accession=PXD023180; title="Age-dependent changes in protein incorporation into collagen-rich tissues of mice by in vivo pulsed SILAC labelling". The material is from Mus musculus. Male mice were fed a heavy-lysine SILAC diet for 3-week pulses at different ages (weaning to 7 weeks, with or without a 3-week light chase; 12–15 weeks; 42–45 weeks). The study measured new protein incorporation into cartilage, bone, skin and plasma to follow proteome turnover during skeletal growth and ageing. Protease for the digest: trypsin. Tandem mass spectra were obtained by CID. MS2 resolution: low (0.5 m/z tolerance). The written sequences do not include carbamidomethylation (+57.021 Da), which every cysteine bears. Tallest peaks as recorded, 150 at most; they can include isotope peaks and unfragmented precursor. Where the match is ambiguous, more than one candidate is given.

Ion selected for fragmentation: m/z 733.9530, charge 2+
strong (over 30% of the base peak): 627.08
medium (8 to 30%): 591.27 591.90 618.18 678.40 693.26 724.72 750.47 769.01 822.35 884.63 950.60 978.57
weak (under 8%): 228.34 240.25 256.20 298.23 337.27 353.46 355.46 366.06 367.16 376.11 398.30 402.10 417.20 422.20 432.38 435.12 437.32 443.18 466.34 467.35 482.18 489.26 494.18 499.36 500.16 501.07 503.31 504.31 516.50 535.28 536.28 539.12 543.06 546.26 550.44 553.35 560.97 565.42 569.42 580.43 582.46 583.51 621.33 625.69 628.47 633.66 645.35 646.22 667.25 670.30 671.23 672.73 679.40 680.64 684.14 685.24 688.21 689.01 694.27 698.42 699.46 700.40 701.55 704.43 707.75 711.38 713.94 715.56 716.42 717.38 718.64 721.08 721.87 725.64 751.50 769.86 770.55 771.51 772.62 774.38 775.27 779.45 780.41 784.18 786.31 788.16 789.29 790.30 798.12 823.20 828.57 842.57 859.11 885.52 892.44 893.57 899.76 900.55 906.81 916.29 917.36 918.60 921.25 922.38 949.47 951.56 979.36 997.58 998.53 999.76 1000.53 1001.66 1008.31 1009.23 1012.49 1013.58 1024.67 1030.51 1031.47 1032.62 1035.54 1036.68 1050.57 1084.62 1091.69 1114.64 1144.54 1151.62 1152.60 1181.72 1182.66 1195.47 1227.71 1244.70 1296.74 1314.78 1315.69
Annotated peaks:
240.25	y2 +SK[+6.0201]
467.35	y4 +NL
580.43	y5 +I
693.26	y6 +L
750.47	y7 +G
884.63	y8 +K[+6.0201]
1084.62	y10 +SL
1181.72	y11 +P
591.27	y11²⁺
627.08	y12²⁺ +A
774.38	b8
1000.53	b10 +LI
1114.64	b11 +N
1227.71	b12 +L
1314.78	b13 +S
618.18	y12-H2O²⁺
699.46	b7-H2O
724.72	prec-H2O²⁺
694.27	y6 iso1
751.50	y7 iso1
885.52	y8 iso1
1001.66	b10 iso1
1182.66	y11 iso1
1315.69	b13 iso1
Plausible peptides:
1. VDAPSLK[+6.0201]GLINLSK[+6.0201] [99%]
Mods: a heavy SILAC label on K7 and a heavy SILAC label on K14
Formula: C53[13C]12H115N17O20
Calculated mass: 1465.8907 Da
Error: +0.5 ppm
Explained intensity: 38%
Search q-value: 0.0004
From protein: Decorin (Dcn, P28654)
Residues the ladder does not order: V1-D2, S5-L6